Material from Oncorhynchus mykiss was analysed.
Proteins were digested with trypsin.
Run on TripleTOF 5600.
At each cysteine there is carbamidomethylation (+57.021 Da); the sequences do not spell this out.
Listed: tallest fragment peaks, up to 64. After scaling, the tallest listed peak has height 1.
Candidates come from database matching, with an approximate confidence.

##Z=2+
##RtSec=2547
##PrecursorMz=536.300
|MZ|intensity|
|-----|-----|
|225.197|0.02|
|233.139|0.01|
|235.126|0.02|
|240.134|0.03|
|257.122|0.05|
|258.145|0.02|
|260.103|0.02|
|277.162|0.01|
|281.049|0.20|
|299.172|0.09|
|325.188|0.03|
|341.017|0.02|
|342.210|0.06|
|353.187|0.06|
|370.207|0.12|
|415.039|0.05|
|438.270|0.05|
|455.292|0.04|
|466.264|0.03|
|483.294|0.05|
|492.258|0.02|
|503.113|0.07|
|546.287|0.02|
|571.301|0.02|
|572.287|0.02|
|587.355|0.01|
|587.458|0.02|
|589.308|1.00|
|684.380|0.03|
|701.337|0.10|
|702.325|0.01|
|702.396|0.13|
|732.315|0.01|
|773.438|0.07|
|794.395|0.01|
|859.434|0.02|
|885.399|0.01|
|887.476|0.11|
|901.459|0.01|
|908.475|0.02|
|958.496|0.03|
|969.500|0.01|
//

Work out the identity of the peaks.
492.258,y(4)
589.308,y(5)
702.396,y(6)
773.438,y(7)
887.476,y(8)
299.172,b(3)
370.207,b(4)
483.294,b(5)
572.287,y(5)-NH3
353.187,b(4)-NH3
466.264,b(5)-NH3

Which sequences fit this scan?
#1 LANALPGPYR 99%

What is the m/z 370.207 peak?
The peak at m/z 370.207 is the ion b(4), which here means the first 4 residues (LANA), charge 1+.

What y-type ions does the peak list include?
y4, y5, y6, y7 and y8.

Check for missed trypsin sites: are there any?
No missed cleavages.

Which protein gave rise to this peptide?
Vinculin (A0A8C7UVC0), residues 529 to 538; it is shared, with other genes numbering 13.